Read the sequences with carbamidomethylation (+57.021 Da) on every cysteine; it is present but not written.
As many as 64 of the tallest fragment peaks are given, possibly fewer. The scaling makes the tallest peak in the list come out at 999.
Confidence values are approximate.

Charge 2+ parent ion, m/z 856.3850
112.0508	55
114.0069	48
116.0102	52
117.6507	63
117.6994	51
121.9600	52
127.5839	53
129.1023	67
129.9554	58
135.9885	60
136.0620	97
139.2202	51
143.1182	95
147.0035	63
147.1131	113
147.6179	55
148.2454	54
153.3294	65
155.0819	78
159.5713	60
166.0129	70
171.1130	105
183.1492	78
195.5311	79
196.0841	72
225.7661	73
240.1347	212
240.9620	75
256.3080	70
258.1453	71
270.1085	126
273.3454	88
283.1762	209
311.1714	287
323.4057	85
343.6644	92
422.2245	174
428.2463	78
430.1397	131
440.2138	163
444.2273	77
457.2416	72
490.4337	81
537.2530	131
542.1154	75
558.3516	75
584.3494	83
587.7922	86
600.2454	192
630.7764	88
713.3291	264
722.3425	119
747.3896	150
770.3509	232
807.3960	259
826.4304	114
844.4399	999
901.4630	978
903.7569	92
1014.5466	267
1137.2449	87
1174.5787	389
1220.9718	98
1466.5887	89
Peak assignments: 129.1023 -> y1-H2O, 143.1182 -> a2, 147.1131 -> y1, 155.0819 -> internal GP, 171.1130 -> b2, 240.1347 -> b3-H3PO4, 311.1714 -> b4-H3PO4, 422.2245 -> y4, 440.2138 -> b5-H3PO4, 537.2530 -> y5, 587.7922 -> y11^2, 600.2454 -> b6-H3PO4, 713.3291 -> b7-H3PO4, 722.3425 -> y14-H3PO4^2, 747.3896 -> y7, 770.3509 -> b8-H3PO4, 807.3960 -> prec-H3PO4^2, 826.4304 -> y8-H2O, 844.4399 -> y8, 901.4630 -> y9, 1014.5466 -> y10, 1174.5787 -> y11
Peptide matches:
* AVS(+79.97)AECLGPPLDSSTK (99%)
PTMs: phosphorylation on S3; Precursor error: +1.1 ppm; Matched intensity: 63%; Protein match: Kinesin-like protein KIF21B (Kif21b, Q9QXL1); Protein positions: 1148-1163; Species: Mus musculus; Observed mass: 1710.755 Da

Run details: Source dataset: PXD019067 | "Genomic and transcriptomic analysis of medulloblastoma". Sample source (organism): Mus musculus. Recorded for this sample: material: cerebellar neural progenitor cells (primary culture); extract: phosphopeptides. The proteins were cleaved with trypsin. Instrument used: LTQ Orbitrap Elite.